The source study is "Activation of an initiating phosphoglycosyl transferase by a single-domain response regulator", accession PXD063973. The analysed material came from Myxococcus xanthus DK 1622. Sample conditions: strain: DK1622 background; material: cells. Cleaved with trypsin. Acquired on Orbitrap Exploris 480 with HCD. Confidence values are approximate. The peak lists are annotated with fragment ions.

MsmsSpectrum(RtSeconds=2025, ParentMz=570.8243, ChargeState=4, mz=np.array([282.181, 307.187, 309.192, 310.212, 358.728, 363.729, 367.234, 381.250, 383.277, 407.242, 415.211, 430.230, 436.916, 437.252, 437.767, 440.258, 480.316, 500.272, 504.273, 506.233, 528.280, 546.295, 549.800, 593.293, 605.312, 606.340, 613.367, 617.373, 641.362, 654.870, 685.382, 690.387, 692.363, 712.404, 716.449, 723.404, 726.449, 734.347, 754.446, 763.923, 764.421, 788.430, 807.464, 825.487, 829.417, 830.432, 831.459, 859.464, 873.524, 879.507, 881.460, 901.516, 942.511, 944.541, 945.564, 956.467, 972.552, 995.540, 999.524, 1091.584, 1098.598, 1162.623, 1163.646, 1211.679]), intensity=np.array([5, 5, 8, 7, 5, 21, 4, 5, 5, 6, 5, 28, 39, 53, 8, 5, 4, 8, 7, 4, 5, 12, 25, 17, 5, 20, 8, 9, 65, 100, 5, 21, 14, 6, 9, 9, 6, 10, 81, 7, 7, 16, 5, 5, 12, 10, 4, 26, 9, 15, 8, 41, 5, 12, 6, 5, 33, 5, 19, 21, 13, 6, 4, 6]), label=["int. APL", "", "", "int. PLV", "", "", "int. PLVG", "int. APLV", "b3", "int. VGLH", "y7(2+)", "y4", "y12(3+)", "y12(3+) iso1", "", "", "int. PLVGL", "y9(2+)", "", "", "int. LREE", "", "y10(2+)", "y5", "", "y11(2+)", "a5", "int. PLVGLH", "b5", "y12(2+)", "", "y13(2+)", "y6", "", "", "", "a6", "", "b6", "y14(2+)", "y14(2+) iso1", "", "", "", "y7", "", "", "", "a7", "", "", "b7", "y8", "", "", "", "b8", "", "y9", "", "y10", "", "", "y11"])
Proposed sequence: ILREEIFAPLVGLHVYPDAK 0.99
Cleavages seen: 13 of 19
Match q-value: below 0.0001
Protein: L-glutamate gamma-semialdehyde dehydrogenase (pruA, Q1CZZ5)
Residues: 423-442
Species: Myxococcus xanthus
Observed mass: 2279.268 Da